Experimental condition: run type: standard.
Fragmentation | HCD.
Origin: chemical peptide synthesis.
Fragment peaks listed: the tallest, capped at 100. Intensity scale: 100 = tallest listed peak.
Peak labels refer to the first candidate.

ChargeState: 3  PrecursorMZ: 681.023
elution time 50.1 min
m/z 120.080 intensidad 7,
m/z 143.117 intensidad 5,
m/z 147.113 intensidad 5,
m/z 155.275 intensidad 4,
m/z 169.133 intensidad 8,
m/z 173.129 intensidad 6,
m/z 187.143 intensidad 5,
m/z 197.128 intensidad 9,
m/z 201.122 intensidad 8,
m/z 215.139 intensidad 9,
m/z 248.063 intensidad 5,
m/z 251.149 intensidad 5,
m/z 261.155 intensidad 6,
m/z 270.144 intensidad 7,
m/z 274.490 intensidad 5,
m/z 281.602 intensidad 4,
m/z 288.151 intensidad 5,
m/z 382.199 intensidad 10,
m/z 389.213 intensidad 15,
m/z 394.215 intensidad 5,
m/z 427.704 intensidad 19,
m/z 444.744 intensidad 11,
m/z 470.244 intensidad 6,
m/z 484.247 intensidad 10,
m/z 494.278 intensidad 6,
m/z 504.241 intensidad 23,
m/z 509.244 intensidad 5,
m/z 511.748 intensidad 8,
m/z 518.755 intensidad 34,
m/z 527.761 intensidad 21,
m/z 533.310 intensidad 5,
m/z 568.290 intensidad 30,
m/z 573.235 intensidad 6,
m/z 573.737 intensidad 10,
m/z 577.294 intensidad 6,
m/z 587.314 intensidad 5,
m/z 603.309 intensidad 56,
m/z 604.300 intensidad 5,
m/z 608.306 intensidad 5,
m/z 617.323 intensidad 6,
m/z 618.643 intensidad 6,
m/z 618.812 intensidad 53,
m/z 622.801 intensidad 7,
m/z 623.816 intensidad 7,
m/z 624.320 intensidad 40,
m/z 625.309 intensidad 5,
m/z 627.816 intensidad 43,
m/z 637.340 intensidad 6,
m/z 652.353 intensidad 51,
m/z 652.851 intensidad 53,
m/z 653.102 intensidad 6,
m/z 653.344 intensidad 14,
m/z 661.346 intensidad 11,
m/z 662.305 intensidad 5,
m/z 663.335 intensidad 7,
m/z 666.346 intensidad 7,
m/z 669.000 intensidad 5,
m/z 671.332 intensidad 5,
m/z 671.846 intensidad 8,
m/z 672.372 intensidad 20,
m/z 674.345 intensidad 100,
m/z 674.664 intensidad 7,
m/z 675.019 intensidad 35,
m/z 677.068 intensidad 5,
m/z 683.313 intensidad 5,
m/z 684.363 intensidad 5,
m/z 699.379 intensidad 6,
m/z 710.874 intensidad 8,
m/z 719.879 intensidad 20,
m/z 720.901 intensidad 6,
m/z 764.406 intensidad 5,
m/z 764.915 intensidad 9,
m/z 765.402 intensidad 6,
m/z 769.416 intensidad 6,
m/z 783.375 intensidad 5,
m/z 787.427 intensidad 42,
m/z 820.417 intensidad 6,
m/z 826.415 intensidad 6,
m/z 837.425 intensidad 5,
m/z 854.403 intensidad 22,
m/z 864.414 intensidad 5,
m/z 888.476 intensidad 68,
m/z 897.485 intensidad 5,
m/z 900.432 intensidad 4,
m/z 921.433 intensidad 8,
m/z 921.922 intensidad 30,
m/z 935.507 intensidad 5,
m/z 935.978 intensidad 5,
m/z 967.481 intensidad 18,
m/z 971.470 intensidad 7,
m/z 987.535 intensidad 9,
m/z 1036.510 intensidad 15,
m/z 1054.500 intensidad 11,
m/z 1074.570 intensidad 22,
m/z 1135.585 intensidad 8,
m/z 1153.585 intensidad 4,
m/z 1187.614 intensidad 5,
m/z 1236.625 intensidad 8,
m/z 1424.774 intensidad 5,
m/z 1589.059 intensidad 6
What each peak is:
147.113	y1
173.129	internal LS-CO
187.143	internal TL-CO
197.128	internal TL-H2O
201.122	internal LS
215.139	internal TL
251.149	b2
261.155	y3
389.213	y5
394.215	y9++
427.704	b7++
444.744	y10++
484.247	b8++
494.278	y11++
504.241	y6
518.755	b9-H2O++
527.761	b9++
568.290	b10-H2O++
577.294	b10++
603.309	y7
618.812	b11-H2O++
627.816	b11++
674.345	y8
675.019	precursor-H2O+++
684.363	b12++
710.874	b13-H2O++
719.879	b13++
769.416	b14++
783.375	b6
787.427	y9
837.425	y17-H2O++
854.403	b7
888.476	y10
967.481	b8
987.535	y11
1036.510	b9-H2O
1054.500	b9
1074.570	y12
1135.585	b10-H2O
1153.585	b10
1236.625	b11-H2O
Rank 1: IHVIC(+57.02)C(+57.02)ALSVTLAVDGAGGK - near certain, 99%
Theoretical neutral mass: 2040.0496 Da
Matched intensity: 60%
Neutral mass: 2040.047 Da
Order not fixed by the main ion series: I1-H2, V3-C6, G16-A17